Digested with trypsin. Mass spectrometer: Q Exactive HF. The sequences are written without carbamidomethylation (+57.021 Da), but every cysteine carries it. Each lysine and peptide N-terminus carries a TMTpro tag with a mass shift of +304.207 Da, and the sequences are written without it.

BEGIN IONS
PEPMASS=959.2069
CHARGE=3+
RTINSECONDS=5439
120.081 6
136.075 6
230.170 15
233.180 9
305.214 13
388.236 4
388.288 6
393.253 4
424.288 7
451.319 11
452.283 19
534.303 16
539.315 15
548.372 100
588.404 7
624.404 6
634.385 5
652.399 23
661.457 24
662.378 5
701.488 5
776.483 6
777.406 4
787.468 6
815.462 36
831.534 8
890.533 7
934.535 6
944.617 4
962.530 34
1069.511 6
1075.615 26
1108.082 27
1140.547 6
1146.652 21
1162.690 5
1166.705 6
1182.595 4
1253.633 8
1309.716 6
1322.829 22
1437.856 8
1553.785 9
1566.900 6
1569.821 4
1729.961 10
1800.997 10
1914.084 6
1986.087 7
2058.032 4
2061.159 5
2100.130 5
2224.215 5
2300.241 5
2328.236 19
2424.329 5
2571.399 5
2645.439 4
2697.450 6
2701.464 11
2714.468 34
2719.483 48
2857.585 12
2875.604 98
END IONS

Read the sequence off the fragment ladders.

For the precursor at m/z 959.2069 in charge state 3+, the neutral mass is 2874.599 Da.

y series, read from the C-terminus, starting from water plus a proton (19.018):
y1 451.319: +432.301 = K(+304.21)
y2 548.372: +97.053 = P
y3 661.457: +113.085 = L/I
y4 776.483: +115.026 = D
y5 890.533: +114.050 = N
y6 1322.829: +432.296 = K(+304.21)
y7 1437.856: +115.027 = D
y8 1566.900: +129.044 = E
y9 1729.961: +163.061 = Y
y10 1800.997: +71.036 = A
y11 1914.084: +113.087 = L/I
y12 2061.159: +147.075 = F
y13 2224.215: +163.056 = Y
y15 2424.329: +200.114 = a gap consistent with L/I + S, or T + V
From the end of the y ladder to the whole peptide (MH+): 451.28 = F with the terminal +304.21

b-ion ladder, read starting at the N-terminus, from a single proton (1.007):
b1 452.283: +451.276 = F with the terminal +304.21
b2 539.315: +87.032 = S
b3 652.399: +113.084 = L/I
b4 815.462: +163.063 = Y
b5 962.530: +147.068 = F
b6 1075.615: +113.085 = L/I
b7 1146.652: +71.037 = A
b8 1309.716: +163.064 = Y
b10 1553.785: +244.069 = a gap consistent with D + E, or M(+15.99) + P
b11 1986.087: +432.302 = K(+304.21)
b12 2100.130: +114.043 = N
b14 2328.236: +228.106 = a gap consistent with D + L/I, or E + V, or M + P
How far from the last b ion to MH+ minus water? 529.36 = a gap consistent with K(+304.21) + P

Sequence matched: FSLYFLAYEDKNDIPK (theoretical mass 2874.599 Da). Caveat: nothing in these steps tells L from I.

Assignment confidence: near certain, 99%
Assignments:
ion	m/z
imm. F	120.081
imm. Y	136.075
whole tag	305.214
a1	424.288
y1	451.319
b1	452.283
b2	539.315
y2	548.372
a3	624.404
b3-H2O	634.385
b3	652.399
y3	661.457
internal-DKN	662.378
y4	776.483
internal-DKND	777.406
a4	787.468
b4	815.462
y5	890.533
a5	934.535
b5	962.530
b6	1075.615
b13²⁺	1108.082
b7	1146.652
b8	1309.716
y6	1322.829
y7	1437.856
b10	1553.785
y8	1566.900
y9	1729.961
y10	1800.997
y11	1914.084
b11	1986.087
y12	2061.159
b12	2100.130
y13	2224.215
a14	2300.241
b14	2328.236
y15	2424.329
p	2875.604